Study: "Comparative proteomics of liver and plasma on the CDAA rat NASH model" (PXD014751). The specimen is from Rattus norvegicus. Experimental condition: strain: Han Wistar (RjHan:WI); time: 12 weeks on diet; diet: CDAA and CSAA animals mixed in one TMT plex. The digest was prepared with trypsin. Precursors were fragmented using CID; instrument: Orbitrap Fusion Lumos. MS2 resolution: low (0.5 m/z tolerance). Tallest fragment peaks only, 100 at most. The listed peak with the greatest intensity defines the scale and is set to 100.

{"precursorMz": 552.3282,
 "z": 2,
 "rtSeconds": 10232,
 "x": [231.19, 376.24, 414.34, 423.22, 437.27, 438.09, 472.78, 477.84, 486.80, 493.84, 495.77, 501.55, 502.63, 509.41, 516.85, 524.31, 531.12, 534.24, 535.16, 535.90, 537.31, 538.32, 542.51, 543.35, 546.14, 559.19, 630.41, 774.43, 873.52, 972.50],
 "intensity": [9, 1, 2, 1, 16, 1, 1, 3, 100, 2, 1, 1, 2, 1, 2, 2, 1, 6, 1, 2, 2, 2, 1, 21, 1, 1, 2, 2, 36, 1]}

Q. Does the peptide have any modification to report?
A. Reportable modification: yes; a TMT 6/10/11-plex tag on the N-terminus.

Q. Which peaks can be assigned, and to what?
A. b7 at 873.52, precursor-H2O^2 at 543.35, y2 at 231.19, b6 at 774.43, b4 at 630.41

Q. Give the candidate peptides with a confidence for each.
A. [+229.1629]-AISESGVVL
Chance of being right: 99%